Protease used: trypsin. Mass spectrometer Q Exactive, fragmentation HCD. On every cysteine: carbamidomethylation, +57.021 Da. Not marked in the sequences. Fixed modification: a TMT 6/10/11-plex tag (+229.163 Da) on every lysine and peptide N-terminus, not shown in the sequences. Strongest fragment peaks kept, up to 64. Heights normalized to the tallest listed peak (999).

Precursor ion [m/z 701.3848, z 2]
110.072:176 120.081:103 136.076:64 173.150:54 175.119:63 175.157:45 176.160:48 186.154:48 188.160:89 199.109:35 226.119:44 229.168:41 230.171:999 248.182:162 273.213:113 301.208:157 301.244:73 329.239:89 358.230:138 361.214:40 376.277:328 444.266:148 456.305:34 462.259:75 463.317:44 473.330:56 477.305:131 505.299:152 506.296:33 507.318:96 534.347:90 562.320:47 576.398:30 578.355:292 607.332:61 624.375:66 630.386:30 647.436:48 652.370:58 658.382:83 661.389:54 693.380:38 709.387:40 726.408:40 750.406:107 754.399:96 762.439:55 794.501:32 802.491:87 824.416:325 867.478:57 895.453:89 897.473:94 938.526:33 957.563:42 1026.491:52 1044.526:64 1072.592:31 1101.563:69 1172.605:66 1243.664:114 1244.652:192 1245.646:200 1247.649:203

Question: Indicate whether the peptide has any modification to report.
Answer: No modifications to list.

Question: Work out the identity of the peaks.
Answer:
120.08	Imm-F
230.17	cleaved tag
273.21	a1
301.21	b1
358.23	b2
376.28	y1
477.31	a3
505.30	b3
507.32	y2
578.36	y3
624.38	a4
652.37	b4
693.38	y4
709.39	b5
750.41	y5
824.42	b6
895.45	b7
897.47	y6
1026.49	b8
1101.56	y8

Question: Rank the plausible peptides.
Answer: AGFFGDAMK - 0.99

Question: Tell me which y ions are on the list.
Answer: y1, y2, y3, y4, y5, y6 and y8.

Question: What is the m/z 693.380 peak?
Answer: Ion: y4. m/z: 693.380. Corresponds to the last 4 residues (DAMK), charge 1+.

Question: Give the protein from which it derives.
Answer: Basement membrane-specific heparan sulfate proteoglycan core protein (HSPG2, P98160), residues 797 to 805.

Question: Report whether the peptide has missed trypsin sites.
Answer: None were missed.